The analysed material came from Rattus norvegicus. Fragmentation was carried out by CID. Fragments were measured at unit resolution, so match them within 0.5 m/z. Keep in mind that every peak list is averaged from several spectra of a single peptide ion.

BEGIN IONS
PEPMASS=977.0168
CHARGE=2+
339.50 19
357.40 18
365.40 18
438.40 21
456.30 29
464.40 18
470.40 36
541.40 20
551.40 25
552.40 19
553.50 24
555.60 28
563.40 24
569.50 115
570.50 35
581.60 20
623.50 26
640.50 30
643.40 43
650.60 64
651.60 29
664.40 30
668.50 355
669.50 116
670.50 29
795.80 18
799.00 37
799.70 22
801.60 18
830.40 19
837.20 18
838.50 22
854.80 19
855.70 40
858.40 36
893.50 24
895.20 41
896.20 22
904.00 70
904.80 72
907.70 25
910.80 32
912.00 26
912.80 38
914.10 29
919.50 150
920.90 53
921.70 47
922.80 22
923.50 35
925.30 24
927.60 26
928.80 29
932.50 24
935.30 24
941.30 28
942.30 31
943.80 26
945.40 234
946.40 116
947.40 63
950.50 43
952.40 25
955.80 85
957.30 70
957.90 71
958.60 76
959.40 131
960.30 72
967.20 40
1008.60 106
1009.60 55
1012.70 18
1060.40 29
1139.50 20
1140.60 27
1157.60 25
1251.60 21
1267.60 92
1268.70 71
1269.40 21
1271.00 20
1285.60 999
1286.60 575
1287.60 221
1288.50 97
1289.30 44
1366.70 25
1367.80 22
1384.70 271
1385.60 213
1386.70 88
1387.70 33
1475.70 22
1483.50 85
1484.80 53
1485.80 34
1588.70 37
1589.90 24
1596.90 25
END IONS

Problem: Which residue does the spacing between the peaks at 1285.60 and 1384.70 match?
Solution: That is a gap of 99.10, so it matches valine (V) (residue mass 99.07).

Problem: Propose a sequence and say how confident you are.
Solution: {"DKLLVVPQDGSHWLSMK": "99%"}

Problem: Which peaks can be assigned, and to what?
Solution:
b4	470.40
a5	541.40
b5-H2O	551.40
b5	569.50
b5 M+1	570.50
a6	640.50
y5	664.40
b6	668.50
b6 M+1	669.50
b8	893.50
y16²⁺	919.50
y8	945.40
y8 M+1	946.40
b9	1008.60
b9 M+1	1009.60
y11-H2O	1267.60
y11-H2O M+1	1268.70
y11	1285.60
y11 M+1	1286.60
y12-H2O	1366.70
y12-H2O M+1	1367.80
y12	1384.70
y12 M+1	1385.60
b13	1475.70
y14	1596.90

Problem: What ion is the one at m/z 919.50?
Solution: Ion: y16²⁺. m/z: 919.50. Corresponds to the last 16 residues (KLLVVPQDGSHWLSMK), charge 2+.

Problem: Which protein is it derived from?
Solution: UDP-glucuronosyltransferase 1A6 (Ugt1a6, P08430), residues 26 to 42.

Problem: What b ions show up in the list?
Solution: b4, b5, b6, b8, b9 and b13.